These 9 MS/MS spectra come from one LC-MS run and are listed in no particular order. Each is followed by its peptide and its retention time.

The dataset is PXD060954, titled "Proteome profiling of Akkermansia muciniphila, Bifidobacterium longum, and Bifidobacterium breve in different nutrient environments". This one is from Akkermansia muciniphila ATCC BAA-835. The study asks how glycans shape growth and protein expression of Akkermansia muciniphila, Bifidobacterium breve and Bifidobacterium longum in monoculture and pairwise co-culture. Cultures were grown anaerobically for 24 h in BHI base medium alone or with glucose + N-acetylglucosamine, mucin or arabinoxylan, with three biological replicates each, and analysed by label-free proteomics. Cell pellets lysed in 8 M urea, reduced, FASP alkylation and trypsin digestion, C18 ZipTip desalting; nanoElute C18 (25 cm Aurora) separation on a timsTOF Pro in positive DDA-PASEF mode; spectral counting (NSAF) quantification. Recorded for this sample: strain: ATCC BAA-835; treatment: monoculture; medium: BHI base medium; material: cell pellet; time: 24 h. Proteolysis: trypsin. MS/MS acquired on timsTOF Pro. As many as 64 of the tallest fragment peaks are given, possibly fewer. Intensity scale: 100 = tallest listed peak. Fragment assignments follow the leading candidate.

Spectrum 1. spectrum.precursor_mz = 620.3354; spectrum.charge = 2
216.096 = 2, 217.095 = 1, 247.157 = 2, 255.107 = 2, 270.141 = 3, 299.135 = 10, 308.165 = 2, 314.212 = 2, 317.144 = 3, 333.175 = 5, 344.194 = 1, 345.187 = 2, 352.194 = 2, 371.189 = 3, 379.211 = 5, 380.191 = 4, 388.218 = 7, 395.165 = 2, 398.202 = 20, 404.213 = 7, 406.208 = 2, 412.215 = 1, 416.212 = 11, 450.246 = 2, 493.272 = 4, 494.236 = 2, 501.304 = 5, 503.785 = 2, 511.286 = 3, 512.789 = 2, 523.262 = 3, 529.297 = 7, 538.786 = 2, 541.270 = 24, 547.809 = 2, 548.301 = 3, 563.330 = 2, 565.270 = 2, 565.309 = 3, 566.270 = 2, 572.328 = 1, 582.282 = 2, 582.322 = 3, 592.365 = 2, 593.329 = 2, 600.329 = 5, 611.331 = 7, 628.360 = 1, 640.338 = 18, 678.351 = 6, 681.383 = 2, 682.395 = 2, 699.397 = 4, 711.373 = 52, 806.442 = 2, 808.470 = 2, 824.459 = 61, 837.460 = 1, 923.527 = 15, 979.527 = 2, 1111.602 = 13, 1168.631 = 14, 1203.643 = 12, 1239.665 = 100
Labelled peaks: {"333.18": "y3", "404.21": "y4", "541.27": "y5", "640.34": "y6", "711.37": "y7", "824.46": "y8", "923.53": "y9", "512.79": "y10^2", "1111.60": "y11", "1168.63": "y12", "216.10": "b3", "317.14": "b4", "416.21": "b5", "529.30": "b6", "600.33": "b7", "699.40": "b8", "523.26": "y5-H2O", "806.44": "y8-H2O", "503.79": "y10-H2O^2", "299.14": "b4-H2O", "398.20": "b5-H2O", "511.29": "b6-H2O", "582.32": "b7-H2O", "681.38": "b8-H2O", "388.22": "a5", "501.30": "a6", "611.33": "parent-H2O^2", "1239.67": "parent", "395.17": "int(HAAD)"}
Sequences that fit:
  AGSTVLAVHAADK (near certain, 99%)
Eluted at 10.4 min

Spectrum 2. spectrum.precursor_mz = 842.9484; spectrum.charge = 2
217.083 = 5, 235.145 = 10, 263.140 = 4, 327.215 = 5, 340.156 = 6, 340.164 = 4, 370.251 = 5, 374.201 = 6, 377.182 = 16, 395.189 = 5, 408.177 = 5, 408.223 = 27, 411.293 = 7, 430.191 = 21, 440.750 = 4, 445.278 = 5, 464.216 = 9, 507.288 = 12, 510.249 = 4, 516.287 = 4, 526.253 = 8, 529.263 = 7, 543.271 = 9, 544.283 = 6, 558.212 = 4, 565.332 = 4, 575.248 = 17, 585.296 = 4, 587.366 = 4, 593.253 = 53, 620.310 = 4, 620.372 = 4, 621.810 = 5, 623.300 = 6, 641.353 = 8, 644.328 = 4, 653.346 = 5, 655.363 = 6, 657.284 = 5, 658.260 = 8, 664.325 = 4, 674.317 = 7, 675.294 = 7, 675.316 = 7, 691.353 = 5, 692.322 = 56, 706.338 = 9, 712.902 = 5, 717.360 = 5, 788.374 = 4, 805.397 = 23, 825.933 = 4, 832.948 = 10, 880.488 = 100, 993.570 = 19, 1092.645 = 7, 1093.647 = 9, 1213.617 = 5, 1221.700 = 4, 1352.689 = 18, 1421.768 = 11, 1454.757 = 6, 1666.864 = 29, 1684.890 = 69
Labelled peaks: {"408.22": "y3", "507.29": "y4", "620.37": "y5", "880.49": "y7", "440.75": "y7^2", "993.57": "y8", "1092.65": "y9", "1221.70": "y10", "263.14": "b2", "377.18": "b3", "464.22": "b4", "593.25": "b5", "692.32": "b6", "805.40": "b7", "575.25": "b5-H2O", "674.32": "b6-H2O", "675.29": "b6-NH3", "788.37": "b7-NH3", "235.15": "a2", "664.33": "a6", "1684.89": "parent", "217.08": "int(SE)", "430.19": "int(VNSE)", "1093.65": "y9 M+1"}
Sequences that fit:
  YVNSEVIPYLVFNK (near certain, 99%)
Eluted at 23.3 min

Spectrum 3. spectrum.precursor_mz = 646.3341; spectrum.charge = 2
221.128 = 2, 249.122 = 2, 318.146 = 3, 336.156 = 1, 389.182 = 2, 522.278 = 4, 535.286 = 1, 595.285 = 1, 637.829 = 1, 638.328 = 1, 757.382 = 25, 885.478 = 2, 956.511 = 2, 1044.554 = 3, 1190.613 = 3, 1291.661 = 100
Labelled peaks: {"757.38": "y6", "885.48": "y7", "956.51": "y8", "522.28": "y9^2", "1190.61": "y10", "249.12": "b2", "336.16": "b3", "535.29": "b5", "318.15": "b3-H2O", "389.18": "b4-H2O", "221.13": "a2", "637.83": "parent-NH3^2", "1291.66": "parent", "638.33": "parent-NH3^2 M+1"}
Sequences that fit:
  TFSAKPQEVER (near certain, 99%)
Eluted at 9.0 min

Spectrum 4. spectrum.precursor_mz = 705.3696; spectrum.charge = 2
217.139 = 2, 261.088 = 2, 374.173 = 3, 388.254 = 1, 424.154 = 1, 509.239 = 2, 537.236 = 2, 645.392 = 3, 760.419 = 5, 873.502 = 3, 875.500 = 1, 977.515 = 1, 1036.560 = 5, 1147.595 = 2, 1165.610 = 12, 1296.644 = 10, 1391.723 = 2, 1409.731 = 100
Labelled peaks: {"388.25": "y4", "645.39": "y6", "760.42": "y7", "873.50": "y8", "1036.56": "y9", "1165.61": "y10", "1296.64": "y11", "374.17": "b3", "537.24": "b4", "1147.60": "y10-H2O", "217.14": "a2", "509.24": "a4", "1409.73": "parent", "424.15": "int(MEY)"}
Sequences that fit:
  LMEYLDKEGIAK (near certain, 99%)
Eluted at 14.5 min

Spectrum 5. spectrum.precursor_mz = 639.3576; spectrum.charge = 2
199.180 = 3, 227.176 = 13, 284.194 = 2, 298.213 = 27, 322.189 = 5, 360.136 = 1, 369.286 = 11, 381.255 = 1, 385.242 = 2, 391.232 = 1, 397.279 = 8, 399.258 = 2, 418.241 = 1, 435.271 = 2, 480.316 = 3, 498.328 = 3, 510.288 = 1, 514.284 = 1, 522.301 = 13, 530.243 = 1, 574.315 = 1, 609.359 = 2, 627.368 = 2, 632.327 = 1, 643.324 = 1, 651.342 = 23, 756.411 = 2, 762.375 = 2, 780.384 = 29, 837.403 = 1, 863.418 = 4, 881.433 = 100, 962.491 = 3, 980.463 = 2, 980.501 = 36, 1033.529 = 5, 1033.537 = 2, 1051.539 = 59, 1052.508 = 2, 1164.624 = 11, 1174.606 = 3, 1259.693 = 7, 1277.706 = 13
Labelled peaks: {"322.19": "y2", "435.27": "y3", "522.30": "y4", "651.34": "y5", "780.38": "y6", "881.43": "y7", "980.50": "y8", "1051.54": "y9", "1164.62": "y10", "227.18": "b2", "298.21": "b3", "397.28": "b4", "498.33": "b5", "627.37": "b6", "756.41": "b7", "418.24": "y3-NH3", "762.38": "y6-H2O", "863.42": "y7-H2O", "962.49": "y8-H2O", "1033.53": "y9-H2O", "480.32": "b5-H2O", "609.36": "b6-H2O", "199.18": "a2", "369.29": "a4", "1277.71": "parent", "284.19": "int(LAV)", "360.14": "int(TEE)", "385.24": "int(LAVT)"}
Sequences that fit:
  LLAVTEESLFR (near certain, 99%)
Eluted at 20.8 min

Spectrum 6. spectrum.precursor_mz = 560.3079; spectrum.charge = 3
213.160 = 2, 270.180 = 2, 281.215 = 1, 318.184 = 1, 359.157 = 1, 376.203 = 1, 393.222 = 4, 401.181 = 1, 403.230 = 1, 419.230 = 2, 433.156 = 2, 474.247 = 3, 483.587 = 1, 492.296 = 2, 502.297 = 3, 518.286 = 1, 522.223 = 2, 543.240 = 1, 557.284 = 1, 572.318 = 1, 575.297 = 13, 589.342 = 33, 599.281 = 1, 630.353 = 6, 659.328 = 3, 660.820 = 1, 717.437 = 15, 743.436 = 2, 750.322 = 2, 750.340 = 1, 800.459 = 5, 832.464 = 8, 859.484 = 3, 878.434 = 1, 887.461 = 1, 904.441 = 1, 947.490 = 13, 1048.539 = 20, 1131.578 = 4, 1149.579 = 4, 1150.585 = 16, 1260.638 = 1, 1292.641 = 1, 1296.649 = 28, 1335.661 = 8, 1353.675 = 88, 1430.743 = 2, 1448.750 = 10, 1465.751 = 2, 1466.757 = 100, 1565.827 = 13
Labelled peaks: {"393.22": "y3", "492.30": "y4", "589.34": "y5", "717.44": "y6", "832.46": "y7", "947.49": "y8", "474.25": "y8^2", "1048.54": "y9", "1149.58": "y10", "575.30": "y10^2", "1296.65": "y11", "1353.68": "y12", "1466.76": "y13", "1565.83": "y14", "213.16": "b2", "572.32": "y5-NH3", "1131.58": "y10-H2O", "1335.66": "y12-H2O", "1448.75": "y13-H2O", "270.18": "int(VIG)", "359.16": "int(DDK)", "419.23": "int(IGFT)", "433.16": "int(TTDD)"}
Sequences that fit:
  IVIGFTTDDKPVFAR (near certain, 99%)
Eluted at 19.2 min

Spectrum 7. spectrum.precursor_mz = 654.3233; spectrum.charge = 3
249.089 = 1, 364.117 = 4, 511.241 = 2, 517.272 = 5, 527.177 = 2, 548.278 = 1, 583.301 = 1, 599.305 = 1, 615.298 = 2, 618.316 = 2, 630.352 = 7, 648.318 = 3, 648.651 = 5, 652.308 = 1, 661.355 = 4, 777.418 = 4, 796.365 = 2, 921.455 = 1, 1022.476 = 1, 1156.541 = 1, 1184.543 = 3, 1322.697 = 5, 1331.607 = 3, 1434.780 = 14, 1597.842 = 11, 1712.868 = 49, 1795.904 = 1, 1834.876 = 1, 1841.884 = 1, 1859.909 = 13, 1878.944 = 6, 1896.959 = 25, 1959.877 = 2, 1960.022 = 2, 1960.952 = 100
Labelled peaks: {"517.27": "y4", "630.35": "y5", "777.42": "y6", "583.30": "y9^2", "661.36": "y10^2", "1434.78": "y11", "1597.84": "y12", "1712.87": "y13", "1859.91": "y14", "249.09": "b2", "364.12": "b3", "527.18": "b4", "796.37": "b6", "511.24": "b8^2", "1184.54": "b9", "1331.61": "b10", "1795.90": "y14-CH4SO", "1841.88": "y14-H2O", "921.46": "y14-H2O^2", "1156.54": "a9", "648.32": "parent-H2O^3", "648.65": "parent-NH3^3", "1960.95": "parent", "548.28": "int(DYIR)"}
Sequences that fit:
  TM[+15.9949]DYIRPQYFIQVDR (near certain, 99%)
Eluted at 18.3 min

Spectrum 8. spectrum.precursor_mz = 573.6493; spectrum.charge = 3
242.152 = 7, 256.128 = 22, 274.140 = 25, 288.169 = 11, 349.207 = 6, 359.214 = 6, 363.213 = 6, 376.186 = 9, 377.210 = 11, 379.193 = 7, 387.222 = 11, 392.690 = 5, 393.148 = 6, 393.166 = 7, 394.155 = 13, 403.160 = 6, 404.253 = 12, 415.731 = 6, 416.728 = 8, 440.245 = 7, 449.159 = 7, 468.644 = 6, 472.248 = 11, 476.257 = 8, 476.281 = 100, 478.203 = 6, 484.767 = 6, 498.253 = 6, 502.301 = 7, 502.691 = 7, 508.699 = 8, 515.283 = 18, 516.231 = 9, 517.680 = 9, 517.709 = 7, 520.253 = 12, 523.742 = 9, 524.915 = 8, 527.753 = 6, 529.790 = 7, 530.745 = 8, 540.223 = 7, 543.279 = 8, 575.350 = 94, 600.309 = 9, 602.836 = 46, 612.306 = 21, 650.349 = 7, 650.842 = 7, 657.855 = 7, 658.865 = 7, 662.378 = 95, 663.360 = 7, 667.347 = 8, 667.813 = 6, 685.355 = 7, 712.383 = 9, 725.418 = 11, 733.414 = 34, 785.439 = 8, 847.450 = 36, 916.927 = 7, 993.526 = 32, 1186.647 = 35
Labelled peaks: {"377.21": "y3", "476.28": "y4", "575.35": "y5", "662.38": "y6", "733.41": "y7", "847.45": "y8", "602.84": "y11^2", "274.14": "b3", "387.22": "b4", "515.28": "b5", "725.42": "b7", "1186.65": "y11-H2O", "657.86": "y12-H2O^2", "256.13": "b3-H2O", "498.25": "b5-NH3"}
Sequences that fit:
  SSVLQPLFNASVVTTR (near certain, 99%)
Eluted at 22.4 min

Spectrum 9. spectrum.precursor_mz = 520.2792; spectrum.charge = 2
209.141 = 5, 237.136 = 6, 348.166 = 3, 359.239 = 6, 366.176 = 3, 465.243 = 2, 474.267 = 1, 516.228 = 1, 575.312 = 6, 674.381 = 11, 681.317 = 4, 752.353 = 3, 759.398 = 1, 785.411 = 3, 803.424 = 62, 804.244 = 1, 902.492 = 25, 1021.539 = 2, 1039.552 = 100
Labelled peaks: {"359.24": "y3", "474.27": "y4", "575.31": "y5", "674.38": "y6", "803.42": "y7", "902.49": "y8", "237.14": "b2", "366.18": "b3", "465.24": "b4", "681.32": "b6", "752.35": "b7", "785.41": "y7-H2O", "348.17": "b3-H2O", "209.14": "a2", "1039.55": "parent"}
Sequences that fit:
  HVEVTDAIR (near certain, 99%)
Eluted at 10.5 min